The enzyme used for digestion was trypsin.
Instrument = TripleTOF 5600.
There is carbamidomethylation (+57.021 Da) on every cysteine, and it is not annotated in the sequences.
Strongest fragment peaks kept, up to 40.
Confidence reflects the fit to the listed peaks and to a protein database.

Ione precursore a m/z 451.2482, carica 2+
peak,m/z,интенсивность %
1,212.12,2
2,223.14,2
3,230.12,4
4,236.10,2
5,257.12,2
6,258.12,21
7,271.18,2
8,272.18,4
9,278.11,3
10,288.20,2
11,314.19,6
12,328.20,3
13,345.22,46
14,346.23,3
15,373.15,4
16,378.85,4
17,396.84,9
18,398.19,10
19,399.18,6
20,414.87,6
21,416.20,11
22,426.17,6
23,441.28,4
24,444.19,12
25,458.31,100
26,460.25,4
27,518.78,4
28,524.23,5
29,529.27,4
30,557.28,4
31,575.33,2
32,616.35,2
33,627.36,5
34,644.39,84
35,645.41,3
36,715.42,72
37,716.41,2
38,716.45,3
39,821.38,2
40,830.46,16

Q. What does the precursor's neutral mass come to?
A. 900.482 Da, found by subtracting 1.00728 from the m/z and multiplying the difference by 2.

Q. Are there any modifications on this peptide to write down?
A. Modifications to report: none.

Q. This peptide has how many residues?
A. Its length is 8 residues.

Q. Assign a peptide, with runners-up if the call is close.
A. {"ADAWIGLR": "very high, 99%"}

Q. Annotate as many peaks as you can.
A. 271.18 y2-NH3, 288.20 y2, 328.20 y3-NH3, 345.22 y3, 426.17 b4-H2O, 441.28 y4-NH3, 444.19 b4, 458.31 y4, 557.28 b5, 627.36 y5-NH3, 644.39 y5, 715.42 y6, 830.46 y7